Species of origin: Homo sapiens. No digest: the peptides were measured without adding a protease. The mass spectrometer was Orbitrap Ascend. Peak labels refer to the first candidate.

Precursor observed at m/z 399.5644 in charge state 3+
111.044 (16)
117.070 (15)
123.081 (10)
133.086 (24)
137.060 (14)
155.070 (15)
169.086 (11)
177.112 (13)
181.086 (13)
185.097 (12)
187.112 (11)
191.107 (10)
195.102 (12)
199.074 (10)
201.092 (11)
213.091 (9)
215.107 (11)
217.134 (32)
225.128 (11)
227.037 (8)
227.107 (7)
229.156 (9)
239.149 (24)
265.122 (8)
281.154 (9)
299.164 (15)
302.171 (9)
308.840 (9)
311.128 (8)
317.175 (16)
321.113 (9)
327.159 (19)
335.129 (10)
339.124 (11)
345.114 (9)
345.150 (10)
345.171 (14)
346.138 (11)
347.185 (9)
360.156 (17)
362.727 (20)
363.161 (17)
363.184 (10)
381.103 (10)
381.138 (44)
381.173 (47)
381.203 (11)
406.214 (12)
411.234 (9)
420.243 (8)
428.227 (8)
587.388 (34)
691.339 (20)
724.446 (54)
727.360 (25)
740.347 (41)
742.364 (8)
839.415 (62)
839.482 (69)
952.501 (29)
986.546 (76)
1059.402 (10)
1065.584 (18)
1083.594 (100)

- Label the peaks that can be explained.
  * 587.388 = y5
* 724.446 = y6 +H
* 362.727 = y6(2+)
* 420.243 = y7(2+) +D
* 986.546 = y8 +F
* 1083.594 = y9 +P
* 952.501 = b8
* 1065.584 = b9 +I
* 411.234 = y7-H2O(2+)
* 360.156 = internal PFD
* 381.203 = internal HSR
* 740.347 = internal PFDHSR

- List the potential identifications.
  LPFDHSRVIL
Match confidence: fairly high, 85%
Alternatives: LPFDHTRVVL - very low, 15%
The evidence is split between these peptides.

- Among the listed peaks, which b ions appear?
  b8 and b9.

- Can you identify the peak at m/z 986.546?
  The ion y8 gives the peak at m/z 986.546; it corresponds to the last 8 residues (FDHSRVIL), charge 1+.

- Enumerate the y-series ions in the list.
  y5, y6, y7, y8 and y9.